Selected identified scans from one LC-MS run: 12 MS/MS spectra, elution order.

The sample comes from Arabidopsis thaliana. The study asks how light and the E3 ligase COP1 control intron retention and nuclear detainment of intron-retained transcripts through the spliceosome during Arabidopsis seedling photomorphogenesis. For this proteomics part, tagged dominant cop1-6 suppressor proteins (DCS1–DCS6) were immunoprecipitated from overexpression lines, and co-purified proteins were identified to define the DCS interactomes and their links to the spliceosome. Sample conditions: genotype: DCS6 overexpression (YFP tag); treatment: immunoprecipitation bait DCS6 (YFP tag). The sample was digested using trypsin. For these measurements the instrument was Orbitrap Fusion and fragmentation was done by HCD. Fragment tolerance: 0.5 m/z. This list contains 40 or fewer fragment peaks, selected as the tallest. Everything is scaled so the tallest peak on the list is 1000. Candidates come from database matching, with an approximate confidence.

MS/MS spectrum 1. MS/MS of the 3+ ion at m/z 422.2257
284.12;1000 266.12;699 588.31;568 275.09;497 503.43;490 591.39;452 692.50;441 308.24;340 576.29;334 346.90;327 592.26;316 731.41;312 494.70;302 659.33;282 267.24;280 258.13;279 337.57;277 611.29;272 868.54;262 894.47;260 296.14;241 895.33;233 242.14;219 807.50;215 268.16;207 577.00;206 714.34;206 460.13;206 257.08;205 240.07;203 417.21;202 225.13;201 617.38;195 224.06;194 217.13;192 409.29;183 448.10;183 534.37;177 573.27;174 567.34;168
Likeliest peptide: LKESDTGLHHK - 99%
Elemental formula: C54H89N17O18; Explained intensity: 45%; Stretches of unproven order: L8-H9, H10-K11
Labelled peaks: 284.12 is y2 +HK, 534.37 is y4 +LH, 591.39 is y5 +G, 296.14 is y5++, 692.50 is y6 +T, 346.90 is y6++, 807.50 is y7 +D, 894.47 is y8 +S, 448.10 is y8++, 576.29 is y10++ +KE, 242.14 is b2 +LK, 573.27 is b5 +ESD, 731.41 is b7 +TG, 266.12 is y2-H2O, 567.34 is y10-H2O++, 714.34 is b7-NH3

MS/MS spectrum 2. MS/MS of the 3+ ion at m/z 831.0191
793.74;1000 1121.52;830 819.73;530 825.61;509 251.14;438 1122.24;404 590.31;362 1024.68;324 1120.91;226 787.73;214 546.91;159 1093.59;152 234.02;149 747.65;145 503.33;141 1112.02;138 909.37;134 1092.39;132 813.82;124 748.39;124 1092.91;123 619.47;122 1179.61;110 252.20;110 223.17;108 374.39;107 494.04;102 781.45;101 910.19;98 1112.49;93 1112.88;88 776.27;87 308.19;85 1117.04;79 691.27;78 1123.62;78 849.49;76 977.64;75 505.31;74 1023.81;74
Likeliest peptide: IHGHDDSSSSSSDSDDDKNSASLK - 99%
Elemental formula: C96H151N31O47; Explained intensity: 44%; Stretches of unproven order: S9-D13, S14-D15, S20-K24
Labelled peaks: 505.31 is y5, 619.47 is y6 +N, 747.65 is y7 +K, 374.39 is y7++, 977.64 is y9 +DD, 1179.61 is y11 +SD, 909.37 is y18++, 1023.81 is y20++ +DD, 1092.91 is y21++ +H, 1120.91 is y22++ +G, 793.74 is y23+++ +H, 251.14 is b2 +IH, 308.19 is b3 +G, 849.49 is b8, 1112.02 is y22-H2O++, 223.17 is a2 or b4++, 546.91 is y10++ or b11-H2O++, 590.31 is y11++ or b12-H2O++

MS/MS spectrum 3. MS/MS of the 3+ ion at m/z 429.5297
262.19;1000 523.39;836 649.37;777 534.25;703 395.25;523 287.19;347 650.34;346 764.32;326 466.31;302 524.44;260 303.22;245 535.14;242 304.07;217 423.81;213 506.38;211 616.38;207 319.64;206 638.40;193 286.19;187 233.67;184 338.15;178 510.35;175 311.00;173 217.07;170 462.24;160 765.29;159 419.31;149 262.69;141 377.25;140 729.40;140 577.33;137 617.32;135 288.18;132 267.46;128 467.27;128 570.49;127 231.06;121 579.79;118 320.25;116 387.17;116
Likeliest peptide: FRDDDDGYRK - 99%
Elemental formula: C54H79N17O20; Explained intensity: 68%; Stretches of unproven order: R2-D3, R9-K10
Labelled peaks: 303.22 is y2 +RK, 466.31 is y3 +Y, 233.67 is y3++, 523.39 is y4 +G, 262.19 is y4++, 638.40 is y5 +D, 319.64 is y5++, 377.25 is y6++ +D, 570.49 is y9++ +RDD, 419.31 is b3 +FRD, 534.25 is b4 +D, 649.37 is b5 +D, 764.32 is b6 +D, 287.19 is b2-NH3, 286.19 is b2-H2O or y2-NH3, 423.81 is precursor-H2O+++, 467.27 is y3 isotope, 524.44 is y4 isotope, 535.14 is b4 isotope, 650.34 is b5 isotope, 765.29 is b6 isotope

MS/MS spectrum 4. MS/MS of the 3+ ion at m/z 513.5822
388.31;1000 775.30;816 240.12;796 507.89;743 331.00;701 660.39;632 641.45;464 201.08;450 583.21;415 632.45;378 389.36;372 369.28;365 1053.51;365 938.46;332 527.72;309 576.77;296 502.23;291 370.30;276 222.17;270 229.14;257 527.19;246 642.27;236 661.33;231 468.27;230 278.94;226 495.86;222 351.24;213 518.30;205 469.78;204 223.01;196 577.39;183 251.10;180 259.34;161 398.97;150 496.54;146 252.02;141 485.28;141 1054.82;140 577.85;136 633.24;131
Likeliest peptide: EKEVDYDGSKPSGK - 99%
Elemental formula: C65H103N17O26; Explained intensity: 53%; Stretches of unproven order: E1-K2, E3-V4, G8-K14
Labelled peaks: 660.39 is y7, 331.00 is y7++, 775.30 is y8 +D, 938.46 is y9 +Y, 469.78 is y9++, 1053.51 is y10 +D, 527.72 is y10++, 641.45 is y12++ +EV, 518.30 is y10-H2O++, 240.12 is b2-H2O, 468.27 is b4-H2O, 388.31 is y4 or y8++, 507.89 is precursor-H2O+++, 661.33 is y7 isotope

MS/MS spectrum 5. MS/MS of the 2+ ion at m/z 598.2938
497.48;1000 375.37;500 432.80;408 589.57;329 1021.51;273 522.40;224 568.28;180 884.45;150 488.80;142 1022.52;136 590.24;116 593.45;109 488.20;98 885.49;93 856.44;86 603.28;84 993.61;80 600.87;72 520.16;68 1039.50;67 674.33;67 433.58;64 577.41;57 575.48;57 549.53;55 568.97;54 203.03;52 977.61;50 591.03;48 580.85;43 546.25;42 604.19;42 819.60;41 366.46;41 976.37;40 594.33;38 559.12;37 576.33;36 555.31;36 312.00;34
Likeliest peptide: SDEDRAPIHR - 99%
Elemental formula: C48H78N18O18; Explained intensity: 74%; Stretches of unproven order: S1-D2, P7-I8
Labelled peaks: 522.40 is y4, 593.45 is y5 +A, 375.37 is y6++ +R, 432.80 is y7++ +D, 993.61 is y8 +E, 497.48 is y8++, 203.03 is b2 +SD, 603.28 is b5 +EDR, 674.33 is b6 +A, 884.45 is b8 +PI, 1021.51 is b9 +H, 856.44 is a8, 589.57 is precursor-H2O++, 590.24 is precursor-NH3++, 594.33 is y5 isotope, 604.19 is b5 isotope, 885.49 is b8 isotope, 1022.52 is b9 isotope

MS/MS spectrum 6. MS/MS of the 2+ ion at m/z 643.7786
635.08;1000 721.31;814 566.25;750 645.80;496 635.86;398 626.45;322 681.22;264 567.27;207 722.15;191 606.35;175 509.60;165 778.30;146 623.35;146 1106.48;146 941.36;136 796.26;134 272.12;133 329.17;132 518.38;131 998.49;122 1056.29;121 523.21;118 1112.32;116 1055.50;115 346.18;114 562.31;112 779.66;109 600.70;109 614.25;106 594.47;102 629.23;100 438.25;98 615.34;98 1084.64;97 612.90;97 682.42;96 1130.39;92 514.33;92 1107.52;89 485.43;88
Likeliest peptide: YGGGRDDGYGGGR - 99%
Elemental formula: C52H75N19O20; Explained intensity: 61%; Stretches of unproven order: G2-R5
Labelled peaks: 346.18 is y4, 566.25 is y6 +GY, 681.22 is y7 +D, 796.26 is y8 +D, 562.31 is y12++, 606.35 is b6, 721.31 is b7 +D, 778.30 is b8 +G, 941.36 is b9 +Y, 998.49 is b10 +G, 1055.50 is b11 +G, 1112.32 is b12 +G, 272.12 is y3-NH3, 329.17 is y4-NH3, 1106.48 is y12-NH3, 635.08 is precursor-H2O++, 567.27 is y6 isotope, 722.15 is b7 isotope, 1107.52 is y12-NH3 isotope

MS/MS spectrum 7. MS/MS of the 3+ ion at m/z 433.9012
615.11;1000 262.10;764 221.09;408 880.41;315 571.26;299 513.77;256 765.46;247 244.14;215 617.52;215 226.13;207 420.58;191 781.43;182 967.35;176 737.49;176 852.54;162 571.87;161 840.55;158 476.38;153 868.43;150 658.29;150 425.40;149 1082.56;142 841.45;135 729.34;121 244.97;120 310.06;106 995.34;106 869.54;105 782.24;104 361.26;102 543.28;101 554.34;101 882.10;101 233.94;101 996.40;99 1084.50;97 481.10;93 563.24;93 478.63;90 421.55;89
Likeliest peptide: ASDAVREPLVDK - 99%
Elemental formula: C55H94N16O20; Explained intensity: 38%; Stretches of unproven order: S2-D3, V5-E7, P8-L9, D11-K12
Labelled peaks: 262.10 is y2 +DK, 361.26 is y3 +V, 478.63 is y8++, 513.77 is y9++ +A, 615.11 is y11++ +SD, 729.34 is b7, 244.14 is y2-H2O, 554.34 is y5-NH3, 571.26 is y5 or y10++

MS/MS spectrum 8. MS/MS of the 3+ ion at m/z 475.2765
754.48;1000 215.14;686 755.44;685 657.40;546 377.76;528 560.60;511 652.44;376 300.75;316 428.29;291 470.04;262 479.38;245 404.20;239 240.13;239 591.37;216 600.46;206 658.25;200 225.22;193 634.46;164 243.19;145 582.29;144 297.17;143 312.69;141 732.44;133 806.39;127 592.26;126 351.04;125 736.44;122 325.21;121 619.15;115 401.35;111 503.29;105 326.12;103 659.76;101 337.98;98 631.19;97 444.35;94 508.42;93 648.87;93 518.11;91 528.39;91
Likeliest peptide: ELGEKIPGPVKEK - 99%
Elemental formula: C64H110N16O20; Explained intensity: 48%; Stretches of unproven order: E1-L2, G3-I6, K11-K13
Labelled peaks: 404.20 is y3 +KEK, 503.29 is y4 +V, 600.46 is y5 +P, 300.75 is y5++, 657.40 is y6 +G, 754.48 is y7 +P, 377.76 is y7++, 591.37 is y11++, 243.19 is b2 +EL, 652.44 is b6-H2O, 215.14 is a2, 658.25 is y6 isotope

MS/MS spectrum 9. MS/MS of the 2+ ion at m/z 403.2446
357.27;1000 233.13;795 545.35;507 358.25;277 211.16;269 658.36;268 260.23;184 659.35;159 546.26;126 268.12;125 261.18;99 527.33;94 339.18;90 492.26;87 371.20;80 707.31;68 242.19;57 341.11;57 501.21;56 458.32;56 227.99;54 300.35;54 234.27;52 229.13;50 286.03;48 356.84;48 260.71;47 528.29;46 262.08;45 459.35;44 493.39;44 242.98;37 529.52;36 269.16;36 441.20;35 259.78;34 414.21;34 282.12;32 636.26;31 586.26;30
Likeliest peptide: FLSTPLK - 99%
Elemental formula: C39H64N8O10; Explained intensity: 65%; Stretches of unproven order: L6-K7
Labelled peaks: 260.23 is y2 +LK, 357.27 is y3 +P, 458.32 is y4 +T, 545.35 is y5 +S, 658.36 is y6 +L, 261.18 is b2 +FL, 242.19 is y2-H2O, 339.18 is y3-H2O, 441.20 is y4-NH3, 527.33 is y5-H2O, 233.13 is a2, 358.25 is y3 isotope

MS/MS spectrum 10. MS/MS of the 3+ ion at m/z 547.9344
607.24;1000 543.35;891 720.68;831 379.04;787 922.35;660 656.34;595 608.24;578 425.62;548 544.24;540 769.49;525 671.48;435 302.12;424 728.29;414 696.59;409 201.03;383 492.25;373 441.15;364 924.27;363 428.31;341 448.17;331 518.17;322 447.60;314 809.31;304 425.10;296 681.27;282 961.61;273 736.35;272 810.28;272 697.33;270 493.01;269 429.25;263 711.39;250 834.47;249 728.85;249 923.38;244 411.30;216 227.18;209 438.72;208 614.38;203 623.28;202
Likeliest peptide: GEDIEHQLIDIGM(ox)R - 99%
Elemental formula: C68H112N20O25S; Explained intensity: 36%; Stretches of unproven order: G1-E2, E5-H6, G12-R14
Labelled peaks: 379.04 is y3 +GM(ox)R, 492.25 is y4 +I, 607.24 is y5 +D, 961.61 is y8 +QLI, 614.38 is y10++ +EH, 447.60 is y11+++ +I, 728.29 is y12++ +D, 302.12 is b3 +GED, 681.27 is b6 +IEH, 809.31 is b7 +Q, 922.35 is b8 +L, 518.17 is b9++ +I, 623.28 is b11-H2O++, 923.38 is b8 isotope

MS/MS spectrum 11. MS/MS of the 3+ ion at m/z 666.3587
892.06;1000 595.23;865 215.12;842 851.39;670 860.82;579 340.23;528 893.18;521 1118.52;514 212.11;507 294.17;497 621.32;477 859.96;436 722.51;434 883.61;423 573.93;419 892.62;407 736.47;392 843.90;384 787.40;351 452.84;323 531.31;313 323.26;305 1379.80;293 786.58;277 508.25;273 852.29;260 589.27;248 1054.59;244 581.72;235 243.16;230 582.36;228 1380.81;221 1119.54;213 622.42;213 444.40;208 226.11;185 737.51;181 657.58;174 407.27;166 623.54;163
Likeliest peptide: ITPNKPIDGPLDDLTIM(ox)K - 99%
Elemental formula: C88H149N21O29S; Explained intensity: 56%; Stretches of unproven order: I1-T2, P6-D8, P10-L11, M17-K18
Labelled peaks: 294.17 is y2 +M(ox)K, 407.27 is y3 +I, 508.25 is y4 +T, 621.32 is y5 +L, 851.39 is y7 +DD, 531.31 is y9++ +PL, 1118.52 is y10 +G, 722.51 is y13++ +PID, 786.58 is y14++ +K, 843.90 is y15++ +N, 892.06 is y16++ +P, 595.23 is y16+++, 215.12 is b2 +IT, 573.93 is b11++, 589.27 is y16-H2O+++ or y16-NH3+++, 736.47 is y6 or b14-H2O++, 622.42 is y5 isotope, 852.29 is y7 isotope, 1119.54 is y10 isotope

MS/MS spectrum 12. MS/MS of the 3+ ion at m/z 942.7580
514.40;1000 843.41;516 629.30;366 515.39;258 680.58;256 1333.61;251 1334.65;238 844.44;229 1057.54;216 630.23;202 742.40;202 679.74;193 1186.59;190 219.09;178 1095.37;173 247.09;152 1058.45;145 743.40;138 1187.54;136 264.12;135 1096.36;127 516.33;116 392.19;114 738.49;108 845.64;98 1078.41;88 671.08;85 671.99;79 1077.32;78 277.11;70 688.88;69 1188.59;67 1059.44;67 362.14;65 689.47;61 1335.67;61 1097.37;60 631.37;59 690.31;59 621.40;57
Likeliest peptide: M(ox)VDDGSSSADNPTTVFEDVTLDPIER - 90%
Elemental formula: C117H184N30O49S; Explained intensity: 72%; Stretches of unproven order: M1-V2, D4-S6, S7-N11, P12-V15, D18-V19, P23-R26
Labelled peaks: 514.40 is y4, 629.30 is y5 +D, 742.40 is y6 +L, 843.41 is y7 +T, 1057.54 is y9 +DV, 1186.59 is y10 +E, 1333.61 is y11 +F, 247.09 is b2 +M(ox)V, 362.14 is b3 +D, 621.40 is b6 +DGS, 1095.37 is b11, 1077.32 is b11-H2O, 1078.41 is b11-NH3, 688.88 is b14-H2O++, 738.49 is b15-H2O++, 219.09 is a2, 515.39 is y4 isotope, 844.44 is y7 isotope, 1058.45 is y9 isotope, 1096.36 is b11 isotope, 1187.54 is y10 isotope, 1334.65 is y11 isotope